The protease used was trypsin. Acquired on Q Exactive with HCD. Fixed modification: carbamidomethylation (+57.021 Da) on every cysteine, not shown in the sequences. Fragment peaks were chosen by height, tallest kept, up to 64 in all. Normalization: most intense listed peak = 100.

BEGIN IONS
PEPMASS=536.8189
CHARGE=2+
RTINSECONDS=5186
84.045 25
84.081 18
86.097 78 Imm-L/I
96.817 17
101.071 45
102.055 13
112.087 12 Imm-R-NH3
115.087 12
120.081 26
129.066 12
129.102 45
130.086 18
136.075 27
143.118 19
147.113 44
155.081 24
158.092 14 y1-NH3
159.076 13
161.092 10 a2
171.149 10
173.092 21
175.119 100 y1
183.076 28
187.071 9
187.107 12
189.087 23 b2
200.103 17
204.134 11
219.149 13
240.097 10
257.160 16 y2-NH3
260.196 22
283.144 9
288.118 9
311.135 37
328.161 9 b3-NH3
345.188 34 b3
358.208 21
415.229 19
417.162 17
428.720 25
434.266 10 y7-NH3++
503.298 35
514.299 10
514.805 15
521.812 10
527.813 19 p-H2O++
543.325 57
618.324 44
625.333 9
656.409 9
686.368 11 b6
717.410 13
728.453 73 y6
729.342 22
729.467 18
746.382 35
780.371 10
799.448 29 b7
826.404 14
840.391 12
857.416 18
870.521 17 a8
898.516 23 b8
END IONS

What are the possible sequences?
{"STRPMLLVR": "high"}

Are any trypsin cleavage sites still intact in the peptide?
There are none.

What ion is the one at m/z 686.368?
That peak, m/z 686.368, is b6: the first 6 residues (STRPML), charge 1+.

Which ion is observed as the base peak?
m/z 175.119, ion y1, the last residue (R), charge 1+.